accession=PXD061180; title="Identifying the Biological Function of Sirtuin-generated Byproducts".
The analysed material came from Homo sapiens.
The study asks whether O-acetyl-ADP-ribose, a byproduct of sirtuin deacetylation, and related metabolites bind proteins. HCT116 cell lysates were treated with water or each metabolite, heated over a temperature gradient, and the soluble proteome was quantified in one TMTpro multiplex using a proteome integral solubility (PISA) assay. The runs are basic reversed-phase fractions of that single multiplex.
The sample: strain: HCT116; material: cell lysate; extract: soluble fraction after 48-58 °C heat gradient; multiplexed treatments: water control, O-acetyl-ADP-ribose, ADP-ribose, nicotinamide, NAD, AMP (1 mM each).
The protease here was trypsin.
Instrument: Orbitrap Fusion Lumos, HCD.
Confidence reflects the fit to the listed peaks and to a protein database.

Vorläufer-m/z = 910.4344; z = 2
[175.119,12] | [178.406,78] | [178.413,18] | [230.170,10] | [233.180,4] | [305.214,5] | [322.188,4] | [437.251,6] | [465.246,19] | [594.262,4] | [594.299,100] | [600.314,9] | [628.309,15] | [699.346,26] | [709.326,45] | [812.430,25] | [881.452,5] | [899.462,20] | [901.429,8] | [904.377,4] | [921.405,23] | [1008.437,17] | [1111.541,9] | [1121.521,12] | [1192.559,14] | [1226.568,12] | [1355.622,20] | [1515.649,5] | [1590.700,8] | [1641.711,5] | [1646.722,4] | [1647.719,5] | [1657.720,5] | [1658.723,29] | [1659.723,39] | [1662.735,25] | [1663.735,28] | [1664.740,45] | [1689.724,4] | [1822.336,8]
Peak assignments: 175.119 = y1; 322.188 = y2; 594.299 = y5; 709.326 = y6; 921.405 = y8; 1008.437 = y9; 1121.521 = y10; 1192.559 = y11; 1355.622 = y12; 465.246 = b1; 628.309 = b2; 699.346 = b3; 812.430 = b4; 899.462 = b5; 1111.541 = b7; 1226.568 = b8; 904.377 = y8-NH3; 881.452 = b5-H2O; 437.251 = a1; 600.314 = a2; 901.429 = precursor-H2O^2; 305.214 = whole tag
Putative peptide: [+304.2071]-C[+57.0215]YALSPDDGTNFR [99%]
Modified residues: a TMTpro tag on the N-terminus and carbamidomethylation on C1
Mass error: +0.6 ppm
From protein: UDP-N-acetylglucosamine--peptide N-acetylglucosaminyltransferase 110 kDa subunit (OGT, O15294)
Taxon: Homo sapiens
Precursor neutral mass: 1818.854 Da
Cleavage: one end was not made by the enzyme
Order not fixed by the main ion series: P6-D7, G9-N11